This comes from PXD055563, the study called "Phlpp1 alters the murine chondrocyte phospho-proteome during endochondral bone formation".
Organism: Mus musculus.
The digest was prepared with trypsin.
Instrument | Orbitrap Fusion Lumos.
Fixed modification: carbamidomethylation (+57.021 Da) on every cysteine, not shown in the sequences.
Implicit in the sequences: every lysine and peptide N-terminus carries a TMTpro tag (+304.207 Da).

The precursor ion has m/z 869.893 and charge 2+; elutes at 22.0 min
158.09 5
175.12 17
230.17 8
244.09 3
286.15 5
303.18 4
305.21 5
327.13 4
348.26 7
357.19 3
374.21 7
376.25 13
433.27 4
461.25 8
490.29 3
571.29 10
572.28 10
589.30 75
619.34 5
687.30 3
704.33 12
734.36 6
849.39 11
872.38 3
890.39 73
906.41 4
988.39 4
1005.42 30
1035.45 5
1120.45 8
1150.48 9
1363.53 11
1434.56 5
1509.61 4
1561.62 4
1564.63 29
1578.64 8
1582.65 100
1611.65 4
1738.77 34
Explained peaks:
| m/z | ion |
|---|---|
| 175.12 | y1 |
| 303.18 | y3 |
| 374.21 | y4 |
| 461.25 | y5 |
| 589.30 | y6 |
| 704.33 | y7 |
| 890.39 | y9 |
| 1005.42 | y10 |
| 1120.45 | y11 |
| 1363.53 | y14 |
| 376.25 | b1 |
| 433.27 | b2 |
| 490.29 | b3 |
| 619.34 | b4 |
| 734.36 | b5 |
| 849.39 | b6 |
| 906.41 | b7 |
| 1035.45 | b8 |
| 1150.48 | b9 |
| 158.09 | y1-17 |
| 286.15 | y3-17 |
| 357.19 | y4-17 |
| 571.29 | y6-18 |
| 572.28 | y6-17 |
| 687.30 | y7-17 |
| 872.38 | y9-18 |
| 988.39 | y10-17 |
| 348.26 | a1 |
| 1738.77 | parent |
| 244.09 | internal DQ |
| 305.21 | whole tag |
What it could be:
1) AGGEDDGEDQSAGAR: very high, 99%
Mods: only the fixed ones; Calculated mass: 1737.7726 Da; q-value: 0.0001; Organism: Mus musculus; Precursor neutral mass: 1737.771 Da